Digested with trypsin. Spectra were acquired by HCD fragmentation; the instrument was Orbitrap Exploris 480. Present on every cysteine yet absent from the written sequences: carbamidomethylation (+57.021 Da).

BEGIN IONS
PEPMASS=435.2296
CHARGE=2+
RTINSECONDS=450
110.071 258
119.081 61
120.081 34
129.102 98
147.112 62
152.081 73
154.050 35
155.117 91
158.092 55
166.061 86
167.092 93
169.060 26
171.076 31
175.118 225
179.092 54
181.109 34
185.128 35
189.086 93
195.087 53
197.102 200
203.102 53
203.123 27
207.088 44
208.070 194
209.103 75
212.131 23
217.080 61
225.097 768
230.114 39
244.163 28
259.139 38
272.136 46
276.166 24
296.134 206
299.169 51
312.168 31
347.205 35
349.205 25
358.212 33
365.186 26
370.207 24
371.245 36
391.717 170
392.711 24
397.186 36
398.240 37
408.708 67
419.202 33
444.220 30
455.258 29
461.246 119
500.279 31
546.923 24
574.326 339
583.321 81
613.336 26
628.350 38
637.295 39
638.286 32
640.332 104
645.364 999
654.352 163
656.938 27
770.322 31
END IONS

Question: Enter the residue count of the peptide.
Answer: Residues: 8.

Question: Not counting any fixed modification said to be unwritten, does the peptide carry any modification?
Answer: No.

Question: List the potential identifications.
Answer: {"SHALNATR": "99%"}

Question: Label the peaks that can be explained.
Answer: 110.071 is immonium H, 158.092 is y1-NH3, 175.118 is y1, 181.109 is HA-CO internal, 185.128 is AL internal, 197.102 is a2, 207.088 is b2-H2O, 209.103 is HA internal, 225.097 is b2, 259.139 is y2-NH3, 276.166 is y2, 296.134 is b3, 299.169 is ALN internal, 347.205 is y3, 370.207 is ALNA internal, 391.717 is y7^2, 444.220 is y4-NH3, 461.246 is y4, 574.326 is y5, 628.350 is y6-NH3, 645.364 is y6